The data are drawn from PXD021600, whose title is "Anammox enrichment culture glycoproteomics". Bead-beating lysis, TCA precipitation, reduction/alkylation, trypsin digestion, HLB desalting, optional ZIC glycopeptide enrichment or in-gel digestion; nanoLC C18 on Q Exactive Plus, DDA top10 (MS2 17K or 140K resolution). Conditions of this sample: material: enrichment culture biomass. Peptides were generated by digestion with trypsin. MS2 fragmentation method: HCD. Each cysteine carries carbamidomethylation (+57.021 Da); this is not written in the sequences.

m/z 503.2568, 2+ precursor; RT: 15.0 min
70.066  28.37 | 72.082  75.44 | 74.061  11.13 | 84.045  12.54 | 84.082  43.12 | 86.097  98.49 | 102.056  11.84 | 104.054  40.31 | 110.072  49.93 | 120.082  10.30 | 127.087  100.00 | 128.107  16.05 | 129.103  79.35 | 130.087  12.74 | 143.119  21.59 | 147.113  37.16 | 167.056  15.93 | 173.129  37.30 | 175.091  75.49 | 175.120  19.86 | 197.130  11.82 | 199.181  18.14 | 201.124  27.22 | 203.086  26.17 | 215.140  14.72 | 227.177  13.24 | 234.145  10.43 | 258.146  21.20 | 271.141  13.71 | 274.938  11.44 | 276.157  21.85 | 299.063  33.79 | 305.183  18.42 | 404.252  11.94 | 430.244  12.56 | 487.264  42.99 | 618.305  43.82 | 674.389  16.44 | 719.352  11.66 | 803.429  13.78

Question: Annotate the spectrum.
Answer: 147.113 = y1 +K | 234.145 = y2 +S | 305.183 = y3 +A | 404.252 = y4 +V | 674.389 = y7 +AAQ | 803.429 = y8 +E | 203.086 = b2 +AM | 129.103 = y1-H2O | 130.087 = y1-NH3 | 258.146 = y5-NH3++ | 175.091 = a2 | 271.141 = int AAQ | 72.082 = imm V | 84.045 = imm E-H2O | 84.082 = imm K-NH3 | 102.056 = imm E | 104.054 = imm M

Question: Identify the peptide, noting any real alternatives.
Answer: AMEAAQVASK
Posterior probability: 99%
Runners-up: none

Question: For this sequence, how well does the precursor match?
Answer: Expected m/z 503.2553; deviation +2.9 ppm.

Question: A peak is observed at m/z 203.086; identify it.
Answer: The peak at m/z 203.086 is the ion b2, which here means the first 2 residues (AM), charge 1+.